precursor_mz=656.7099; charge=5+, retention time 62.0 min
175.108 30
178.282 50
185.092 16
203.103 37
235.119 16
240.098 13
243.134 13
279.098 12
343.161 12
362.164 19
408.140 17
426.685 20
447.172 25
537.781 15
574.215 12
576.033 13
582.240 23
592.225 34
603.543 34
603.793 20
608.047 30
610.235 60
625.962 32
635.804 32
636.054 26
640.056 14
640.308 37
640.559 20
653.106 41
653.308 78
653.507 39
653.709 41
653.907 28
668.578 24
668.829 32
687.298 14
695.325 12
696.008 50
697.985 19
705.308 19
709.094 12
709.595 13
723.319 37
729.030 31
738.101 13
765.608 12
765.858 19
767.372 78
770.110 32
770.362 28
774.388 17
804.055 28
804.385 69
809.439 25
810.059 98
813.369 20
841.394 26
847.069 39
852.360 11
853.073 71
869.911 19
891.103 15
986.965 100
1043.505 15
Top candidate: TTEDYIEQDVLPHIDDIENHQFEHSVR (confidence 0.99)
Modified residues: none
Formula: C142H211N39O51
Monoisotopic mass: 3278.5116 Da
Source protein: Probable acyl-CoA dehydrogenase (fadE, O32176)
Protein positions: 40-66
Species: Bacillus subtilis
Precursor neutral mass: 3278.513 Da
Order not shown by the fragments: E3-D4, D15-Q21, F22-R27
Fragment ions:
175.108 a2
185.092 b2-18
203.103 b2
235.119 int(PH)
243.134 int(IE)
279.098 int(DY)
343.161 int(QDV)
408.140 int(EDY)
447.172 b4
582.240 a5
592.225 b5-18
610.235 b5
625.962 y15^3
653.106 prec-18^5
653.308 prec-17^5
653.507 prec-17^5 iso1
653.709 prec-17^5 iso2
653.907 prec-17^5 iso3
695.325 a6
696.008 y17^3
705.308 b6-18
723.319 b6
729.030 y18^3
767.372 y19^3
774.388 y6
810.059 y20^3
813.369 y13^2
852.360 b7
853.073 y21^3
869.911 y14^2
986.965 y16^2
1043.505 y17^2

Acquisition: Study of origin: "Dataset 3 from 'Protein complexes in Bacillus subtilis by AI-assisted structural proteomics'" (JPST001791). Sample origin: Bacillus subtilis subsp. subtilis str. 168. Cells crosslinked in suspension with DSSO, lysed; soluble proteome fractionated by protein SEC into pools; tryptic digestion; crosslinked peptides enriched by SCX and separated by peptide SEC; Orbitrap Fusion Lumos or Q Exactive HF LC-MS/MS. Sample details: strain: 168; material: cells, soluble proteome; treatment: in-cell crosslinking with DSSO; extract: crosslinked peptides enriched by cation exchange and size exclusion chromatography. Protease for the digest: trypsin. Mass spectrometer: Orbitrap Fusion Lumos.